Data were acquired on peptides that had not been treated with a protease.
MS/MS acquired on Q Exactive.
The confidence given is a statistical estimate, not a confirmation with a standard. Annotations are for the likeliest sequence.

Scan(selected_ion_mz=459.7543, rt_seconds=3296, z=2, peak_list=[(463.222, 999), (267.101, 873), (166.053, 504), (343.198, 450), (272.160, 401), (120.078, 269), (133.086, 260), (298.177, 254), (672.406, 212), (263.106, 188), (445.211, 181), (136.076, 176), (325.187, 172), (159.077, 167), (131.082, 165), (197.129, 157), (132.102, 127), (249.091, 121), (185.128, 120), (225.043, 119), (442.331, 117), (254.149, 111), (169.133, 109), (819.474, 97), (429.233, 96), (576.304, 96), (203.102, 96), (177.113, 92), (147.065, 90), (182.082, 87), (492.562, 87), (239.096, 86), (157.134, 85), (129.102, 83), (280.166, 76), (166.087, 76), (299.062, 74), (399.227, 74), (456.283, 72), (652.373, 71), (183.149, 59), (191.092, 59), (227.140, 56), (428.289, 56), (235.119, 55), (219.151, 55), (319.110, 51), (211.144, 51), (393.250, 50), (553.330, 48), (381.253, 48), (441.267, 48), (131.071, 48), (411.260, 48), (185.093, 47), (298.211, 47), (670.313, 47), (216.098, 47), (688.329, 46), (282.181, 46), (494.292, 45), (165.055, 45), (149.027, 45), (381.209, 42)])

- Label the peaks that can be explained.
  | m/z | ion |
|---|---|
| 166.053 | y1 |
| 267.101 | y2 |
| 463.222 | y4 |
| 576.304 | y5 |
| 159.077 | b2 |
| 272.160 | b3 |
| 343.198 | b4 |
| 456.283 | b5 |
| 553.330 | b6 |
| 203.102 | y2-CH4SO |
| 249.091 | y2-H2O |
| 399.227 | y4-CH4SO |
| 445.211 | y4-H2O |
| 254.149 | b3-H2O |
| 325.187 | b4-H2O |
| 131.082 | a2 |
| 428.289 | a5 |
| 157.134 | int AI-CO |
| 169.133 | int PV-CO |
| 183.149 | int LP-CO |
| 185.128 | int AI |
| 197.129 | int PV |
| 211.144 | int LP |
| 280.166 | int PVT-H2O |
| 282.181 | int ALP |
| 298.177 | int PVT |
| 298.211 | int IAL |
| 381.253 | int ALPV |
| 411.260 | int LPVT |

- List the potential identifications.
  1. SAIALPVTM(+15.99) (very strong, 99%)

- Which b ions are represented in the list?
  b2, b3, b4, b5 and b6.